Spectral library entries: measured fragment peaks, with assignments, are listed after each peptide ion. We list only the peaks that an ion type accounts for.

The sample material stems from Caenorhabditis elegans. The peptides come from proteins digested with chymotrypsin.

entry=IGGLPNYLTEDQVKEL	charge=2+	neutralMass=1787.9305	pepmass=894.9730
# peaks
1448.728, 55 = y12+
1430.718, 8 = y12-H2O+
1351.677, 13 = y11+
1237.634, 12 = y10+
1074.568, 15 = y9+
961.484, 21 = y8+
860.436, 7 = y7+
731.397, 7 = y6+
724.868, 9 = y12++
718.343, 9 = PNYLTE internal
589.300, 9 = PNYLT internal
535.289, 7 = b6-NH3+
488.252, 20 = LPNY internal
474.184, 13 = TEDQ internal
389.240, 33 = y3+
375.167, 55 = PNY internal
341.218, 7 = b4+
313.224, 54 = a4+
244.093, 9 = DQ internal
243.134, 14 = y2-H2O+
228.171, 9 = VK internal
228.134, 100 = b3+
212.103, 48 = PN internal
200.139, 18 = a3+
171.113, 24 = b2+
Confidence: very high, 99%

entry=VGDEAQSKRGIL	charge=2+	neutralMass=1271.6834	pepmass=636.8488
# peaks
1173.625, 83 = y11+
1116.600, 17 = y10+
1001.573, 35 = y9+
872.533, 96 = y8+
801.495, 63 = y7+
673.437, 80 = y6+
586.405, 18 = y5+
492.287, 24 = y9-H2O++
458.310, 19 = y4+
302.099, 17 = GDE internal
272.125, 32 = b3+
157.097, 17 = b2+
129.102, 100 = a2+
Confidence: very high, 99%